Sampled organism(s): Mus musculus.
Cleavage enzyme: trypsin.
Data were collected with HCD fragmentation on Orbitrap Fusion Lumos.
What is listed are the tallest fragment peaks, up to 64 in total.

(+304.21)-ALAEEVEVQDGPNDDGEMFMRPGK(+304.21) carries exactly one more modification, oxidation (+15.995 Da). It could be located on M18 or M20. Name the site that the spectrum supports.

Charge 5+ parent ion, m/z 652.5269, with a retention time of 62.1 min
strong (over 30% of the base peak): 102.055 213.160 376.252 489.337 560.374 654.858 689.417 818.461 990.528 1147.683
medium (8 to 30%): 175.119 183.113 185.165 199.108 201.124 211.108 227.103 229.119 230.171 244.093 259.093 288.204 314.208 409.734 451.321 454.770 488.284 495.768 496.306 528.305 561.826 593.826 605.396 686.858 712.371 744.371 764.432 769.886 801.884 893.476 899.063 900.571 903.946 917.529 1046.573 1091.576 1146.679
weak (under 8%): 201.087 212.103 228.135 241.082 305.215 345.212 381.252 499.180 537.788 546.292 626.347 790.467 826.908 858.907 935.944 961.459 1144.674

The position is M20, as in (+304.21)-ALAEEVEVQDGPNDDGEMFM(+15.99)RPGK(+304.21). It is M20, and not M18, that fits y_5++ at 454.770 and y_6++ at 528.305.

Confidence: 95%
Peak annotations: 451.321: y_1, 605.396: y_3, 381.252: y_4++, 454.770: y_5++, 528.305: y_6++, 593.826: y_7++, 686.858: y_9++, 744.371: y_10++, 801.884: y_11++, 858.907: y_12++, 935.944: y_14++, 376.252: b_1, 489.337: b_2, 560.374: b_3, 689.417: b_4, 818.461: b_5, 917.529: b_6, 1046.573: b_7, 496.306: y_6-CH4SO++, 561.826: y_7-CH4SO++, 654.858: y_9-CH4SO++, 712.371: y_10-CH4SO++, 769.886: y_11-CH4SO++, 826.908: y_12-CH4SO++, 903.946: y_14-CH4SO++, 790.467: a_5, 201.087: int. AE, 201.124: int. EV-CO, 211.108: int. EV-H2O, 212.103: int. PN, 228.135: int. VQ, 229.119: int. EV, 241.082: int. EE-H2O, 244.093: int. QD, 259.093: int. EE, 499.180: int. PNDDG, 102.055: Imm-E, 305.215: tag ion